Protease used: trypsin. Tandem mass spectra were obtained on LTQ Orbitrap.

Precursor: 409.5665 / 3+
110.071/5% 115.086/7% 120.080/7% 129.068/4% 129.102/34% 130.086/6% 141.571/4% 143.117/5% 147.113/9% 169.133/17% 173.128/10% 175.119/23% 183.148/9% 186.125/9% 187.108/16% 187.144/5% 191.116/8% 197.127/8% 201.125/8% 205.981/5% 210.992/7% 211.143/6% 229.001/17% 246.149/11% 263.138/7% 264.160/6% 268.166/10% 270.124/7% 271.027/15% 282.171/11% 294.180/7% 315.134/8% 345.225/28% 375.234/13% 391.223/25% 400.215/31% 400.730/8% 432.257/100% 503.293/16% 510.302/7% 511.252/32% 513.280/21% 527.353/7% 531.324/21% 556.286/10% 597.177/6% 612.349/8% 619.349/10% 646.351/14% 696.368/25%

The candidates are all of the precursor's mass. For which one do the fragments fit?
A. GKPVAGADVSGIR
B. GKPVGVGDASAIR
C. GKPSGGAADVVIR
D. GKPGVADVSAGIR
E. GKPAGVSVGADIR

It's A: GKPVAGADVSGIR. Totals of matched b and y ions: 8 for A, 2 for B, 3 for C, 5 for D and 3 for E.

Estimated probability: 0.99
Annotated peaks: y(4) (432.257); int(PVAGAD) (511.252); y(3) (345.225); b(8) (696.368); y(1) (175.119); y(5) (531.324); y(6) (646.351); b(7)-H2O(2+) (282.171); int(PVA) (268.166); b(2) (186.125); b(6) (510.302)